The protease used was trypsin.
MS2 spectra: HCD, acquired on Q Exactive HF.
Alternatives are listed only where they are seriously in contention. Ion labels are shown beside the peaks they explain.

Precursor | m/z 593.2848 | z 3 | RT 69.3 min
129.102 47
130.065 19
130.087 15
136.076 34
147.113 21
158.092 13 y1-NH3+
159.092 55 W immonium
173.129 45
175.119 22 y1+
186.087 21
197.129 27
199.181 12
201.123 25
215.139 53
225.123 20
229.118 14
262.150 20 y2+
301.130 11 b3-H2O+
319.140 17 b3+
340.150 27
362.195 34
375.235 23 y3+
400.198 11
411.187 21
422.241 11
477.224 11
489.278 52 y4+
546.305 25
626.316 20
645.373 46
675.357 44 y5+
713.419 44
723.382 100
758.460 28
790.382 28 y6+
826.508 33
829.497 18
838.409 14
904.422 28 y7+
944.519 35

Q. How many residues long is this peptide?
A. Residue count: 15.

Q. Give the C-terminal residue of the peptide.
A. It is arginine (R).

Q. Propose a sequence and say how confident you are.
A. FGNWLANANDWNLSR
Chance of being right: 99%
Further peaks fit a co-eluting peptide: SLGIKDVIIDPGFGFAK [z=3] - y1+ 147.113, b2+ 201.123, y4+ 422.241, b7+ 713.419, y7+ 723.382, b8+ 826.508, y8+ 838.409